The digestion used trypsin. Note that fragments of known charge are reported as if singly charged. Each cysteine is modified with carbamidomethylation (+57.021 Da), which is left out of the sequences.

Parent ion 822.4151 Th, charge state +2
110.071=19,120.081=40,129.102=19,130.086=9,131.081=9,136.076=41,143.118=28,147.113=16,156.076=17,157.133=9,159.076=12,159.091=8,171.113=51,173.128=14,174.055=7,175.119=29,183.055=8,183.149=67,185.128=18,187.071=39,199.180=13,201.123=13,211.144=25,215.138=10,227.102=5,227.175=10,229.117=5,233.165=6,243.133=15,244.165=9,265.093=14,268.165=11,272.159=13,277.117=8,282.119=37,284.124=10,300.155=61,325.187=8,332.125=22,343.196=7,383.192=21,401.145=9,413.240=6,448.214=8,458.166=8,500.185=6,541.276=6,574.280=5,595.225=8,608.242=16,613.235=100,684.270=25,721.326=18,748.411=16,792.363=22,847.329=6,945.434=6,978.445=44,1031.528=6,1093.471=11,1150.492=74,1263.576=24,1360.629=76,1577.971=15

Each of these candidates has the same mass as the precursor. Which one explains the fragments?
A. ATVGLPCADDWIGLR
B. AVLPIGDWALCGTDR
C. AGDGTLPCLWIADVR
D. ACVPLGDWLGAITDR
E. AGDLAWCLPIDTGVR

The answer is B.

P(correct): 0.99
Ion assignments: 143.118 a2; 159.091 imm. W; 171.113 b2; 175.119 y1; 268.165 int(PIG); 383.192 int(PIGD); 448.214 y4; 608.242 y5; 721.326 y6; 792.363 y7; 978.445 y8; 1093.471 y9; 1150.492 y10; 1263.576 y11; 1360.629 y12